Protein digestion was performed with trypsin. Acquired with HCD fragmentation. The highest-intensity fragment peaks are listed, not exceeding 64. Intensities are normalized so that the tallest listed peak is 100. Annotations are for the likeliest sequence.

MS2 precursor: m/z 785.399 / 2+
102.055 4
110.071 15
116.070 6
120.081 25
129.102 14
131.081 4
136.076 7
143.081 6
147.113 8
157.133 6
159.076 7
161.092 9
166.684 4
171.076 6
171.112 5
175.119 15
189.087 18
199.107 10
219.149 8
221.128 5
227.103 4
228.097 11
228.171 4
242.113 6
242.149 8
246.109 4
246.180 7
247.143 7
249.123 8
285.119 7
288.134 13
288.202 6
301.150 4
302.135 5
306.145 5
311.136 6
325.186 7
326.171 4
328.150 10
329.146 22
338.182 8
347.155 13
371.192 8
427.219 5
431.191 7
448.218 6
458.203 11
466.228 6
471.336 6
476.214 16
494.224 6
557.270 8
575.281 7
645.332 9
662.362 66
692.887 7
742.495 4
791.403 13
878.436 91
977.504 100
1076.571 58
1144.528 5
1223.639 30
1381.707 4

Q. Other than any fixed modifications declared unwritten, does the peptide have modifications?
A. Yes, it is modified: deamidation on Q9.

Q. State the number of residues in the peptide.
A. It contains 14 residues.

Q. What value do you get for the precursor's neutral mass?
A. 1568.783 Da = 2 × (m/z − 1.00728).

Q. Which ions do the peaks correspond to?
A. y1 175.119; y2 338.182; y5 662.362; y6 791.403; y7 878.436; y8 977.504; y9 1076.571; y10 1223.639; y12 1381.707; b2 189.087; b3 246.109; b4 347.155; b5 494.224; y5-NH3 645.332; b2-H2O 171.076; b3-H2O 228.097; b4-H2O 329.146; b5-H2O 476.214; b6-H2O 575.281; a2 161.092; a5 466.228; TG-CO internal 131.081; TG internal 159.076; Q(+0.98)P-CO internal 199.107; FV-CO internal 219.149; TF-CO internal 221.128; Q(+0.98)P internal 227.103; FV internal 247.143; TF internal 249.123; GTF-H2O internal 288.134; GTF internal 306.145; PLN internal 325.186; SQ(+0.98)PL internal 427.219; imm. F 120.081; imm. Y 136.076

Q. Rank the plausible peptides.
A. {"STGTFVVSQ(+0.98)PLNYR": "99%"}

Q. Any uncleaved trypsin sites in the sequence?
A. Zero.

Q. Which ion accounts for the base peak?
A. m/z 977.504, ion y8, the last 8 residues (VSQPLNYR), charge 1+.

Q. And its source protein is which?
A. 4-trimethylaminobutyraldehyde dehydrogenase (ALDH9A1, P49189), residues 2 to 15.